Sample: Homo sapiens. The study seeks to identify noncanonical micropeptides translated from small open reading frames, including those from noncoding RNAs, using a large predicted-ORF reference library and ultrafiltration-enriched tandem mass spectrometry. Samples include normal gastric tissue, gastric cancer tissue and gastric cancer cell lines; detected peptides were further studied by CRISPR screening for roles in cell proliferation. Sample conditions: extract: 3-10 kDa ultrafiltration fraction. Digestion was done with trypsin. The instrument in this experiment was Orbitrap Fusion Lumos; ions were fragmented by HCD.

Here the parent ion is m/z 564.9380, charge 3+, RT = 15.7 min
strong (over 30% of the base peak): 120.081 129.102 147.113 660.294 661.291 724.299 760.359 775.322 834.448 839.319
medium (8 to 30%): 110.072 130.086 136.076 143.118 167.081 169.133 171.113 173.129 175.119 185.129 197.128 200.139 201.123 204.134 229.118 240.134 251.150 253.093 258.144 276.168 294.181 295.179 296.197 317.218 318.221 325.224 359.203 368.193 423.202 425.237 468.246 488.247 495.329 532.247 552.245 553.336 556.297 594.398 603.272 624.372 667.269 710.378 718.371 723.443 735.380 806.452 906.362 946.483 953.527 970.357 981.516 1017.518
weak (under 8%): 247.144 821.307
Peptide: VAKPVVEMDGDEM(+15.99)TR
Match probability: 0.99
Modifications: oxidation on M13
Precursor error: +3.7 ppm
Matched intensity: 38%
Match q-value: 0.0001
Species: Homo sapiens
Marked peaks:
* 175.12 = y1
* 276.17 = y2
* 423.20 = y3
* 552.25 = y4
* 667.27 = y5
* 724.30 = y6
* 839.32 = y7
* 970.36 = y8
* 171.11 = b2
* 495.33 = b5
* 594.40 = b6
* 723.44 = b7
* 359.20 = y3-CH4SO
* 488.25 = y4-CH4SO
* 603.27 = y5-CH4SO
* 660.29 = y6-CH4SO
* 775.32 = y7-CH4SO
* 821.31 = y7-H2O
* 906.36 = y8-CH4SO
* 143.12 = a2
* 296.20 = internal PVV
* 325.22 = internal KPV
* 425.24 = internal PVVE